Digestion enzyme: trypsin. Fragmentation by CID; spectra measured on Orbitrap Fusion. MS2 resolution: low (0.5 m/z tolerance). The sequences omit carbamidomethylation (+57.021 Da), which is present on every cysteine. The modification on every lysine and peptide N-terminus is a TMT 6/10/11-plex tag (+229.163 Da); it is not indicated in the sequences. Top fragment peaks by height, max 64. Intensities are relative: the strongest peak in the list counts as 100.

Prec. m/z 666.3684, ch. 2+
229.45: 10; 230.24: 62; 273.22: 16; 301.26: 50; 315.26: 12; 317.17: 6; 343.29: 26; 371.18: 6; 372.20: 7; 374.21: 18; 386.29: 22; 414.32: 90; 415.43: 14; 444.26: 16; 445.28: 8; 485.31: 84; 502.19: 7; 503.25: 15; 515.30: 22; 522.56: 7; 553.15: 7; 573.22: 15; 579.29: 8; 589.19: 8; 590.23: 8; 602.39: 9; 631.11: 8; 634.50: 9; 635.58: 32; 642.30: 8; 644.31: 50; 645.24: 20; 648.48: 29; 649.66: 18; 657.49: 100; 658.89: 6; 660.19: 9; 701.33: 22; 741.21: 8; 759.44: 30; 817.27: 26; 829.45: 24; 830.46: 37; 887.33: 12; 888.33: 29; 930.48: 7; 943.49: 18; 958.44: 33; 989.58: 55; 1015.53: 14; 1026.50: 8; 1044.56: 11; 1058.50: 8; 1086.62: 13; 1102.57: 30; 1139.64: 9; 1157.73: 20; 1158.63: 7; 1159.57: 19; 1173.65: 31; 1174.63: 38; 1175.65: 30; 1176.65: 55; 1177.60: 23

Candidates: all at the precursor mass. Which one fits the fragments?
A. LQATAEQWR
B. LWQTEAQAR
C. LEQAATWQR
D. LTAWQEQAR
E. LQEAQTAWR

D, sequence LTAWQEQAR.

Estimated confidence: 99%
Interpreted peaks:
315.26,a1
343.29,b1
374.21,y3
444.26,b2
503.25,y4
515.30,b3
657.49,prec-H2O^2
701.33,b4
817.27,y6
829.45,b5
888.33,y7
930.48,a6
958.44,b6
989.58,y8
1058.50,a7
1086.62,b7
1139.64,b8-H2O